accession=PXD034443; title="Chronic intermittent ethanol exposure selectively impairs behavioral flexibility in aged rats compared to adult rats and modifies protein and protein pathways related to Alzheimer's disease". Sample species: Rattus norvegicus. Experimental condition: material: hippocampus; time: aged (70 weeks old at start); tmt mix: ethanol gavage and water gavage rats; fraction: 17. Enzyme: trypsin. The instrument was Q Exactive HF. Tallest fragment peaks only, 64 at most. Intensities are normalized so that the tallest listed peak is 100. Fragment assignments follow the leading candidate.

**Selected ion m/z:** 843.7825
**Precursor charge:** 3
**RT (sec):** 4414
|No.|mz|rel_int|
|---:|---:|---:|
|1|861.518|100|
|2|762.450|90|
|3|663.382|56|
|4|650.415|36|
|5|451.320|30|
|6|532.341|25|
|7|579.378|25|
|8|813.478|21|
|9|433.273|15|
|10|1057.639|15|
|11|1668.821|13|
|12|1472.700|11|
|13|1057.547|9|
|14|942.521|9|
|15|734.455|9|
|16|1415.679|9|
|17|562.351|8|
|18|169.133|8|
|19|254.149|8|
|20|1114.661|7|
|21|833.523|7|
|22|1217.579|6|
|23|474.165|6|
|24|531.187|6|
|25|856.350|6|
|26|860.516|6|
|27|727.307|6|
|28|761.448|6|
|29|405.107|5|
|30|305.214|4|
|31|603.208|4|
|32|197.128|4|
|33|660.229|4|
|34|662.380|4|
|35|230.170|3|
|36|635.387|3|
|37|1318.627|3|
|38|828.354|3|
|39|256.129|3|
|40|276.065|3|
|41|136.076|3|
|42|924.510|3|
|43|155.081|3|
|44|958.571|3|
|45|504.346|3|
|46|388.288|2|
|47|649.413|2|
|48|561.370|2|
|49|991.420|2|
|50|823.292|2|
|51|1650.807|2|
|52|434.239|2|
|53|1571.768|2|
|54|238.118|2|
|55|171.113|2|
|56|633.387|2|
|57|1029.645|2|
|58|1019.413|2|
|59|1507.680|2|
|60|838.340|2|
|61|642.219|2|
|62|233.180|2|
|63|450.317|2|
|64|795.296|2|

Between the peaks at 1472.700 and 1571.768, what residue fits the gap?
The residue mass of valine (V) is 99.068, which matches the gap of 99.068.

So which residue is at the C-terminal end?
Residue: lysine (K).

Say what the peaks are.
451.320: y1 +K[+304.2071], 579.378: y2 +Q, 650.415: y3 +A, 813.478: y4 +Y, 942.521: y5 +E, 1057.547: y6 +D, 1217.579: y7 +C[+57.0215], 1318.627: y8 +T, 1415.679: y9 +P, 1472.700: y10 +G, 1571.768: y11 +V, 1668.821: y12 +P, 433.273: b1 +[+304.2071]-Q, 532.341: b2 +V, 663.382: b3 +M, 762.450: b4 +V, 861.518: b5 +V, 958.571: b6 +P, 1057.639: b7 +V, 1114.661: b8 +G, 561.370: y2-H2O, 562.351: y2-NH3, 633.387: y3-NH3, 924.510: y5-H2O, 1650.807: y12-H2O, 504.346: a2, 635.387: a3, 734.455: a4, 833.523: a5, 1029.645: a7, 155.081: internal GP, 169.133: internal VP-CO, 197.128: internal VP, 238.118: internal GPT-H2O, 254.149: internal PVG, 256.129: internal GPT, 276.065: internal C[+57.0215]D, 405.107: internal C[+57.0215]DE, 474.165: internal PTC[+57.0215]D, 603.208: internal PTC[+57.0215]DE, 136.076: imm Y, 305.214: tag ion

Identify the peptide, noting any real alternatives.
[+304.2071]-QVMVVPVGPTC[+57.0215]DEYAQK[+304.2071], confident

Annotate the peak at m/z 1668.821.
The ion observed at m/z 1668.821 is y12. It represents the last 12 residues (PVGPTCDEYAQK), charge 1+.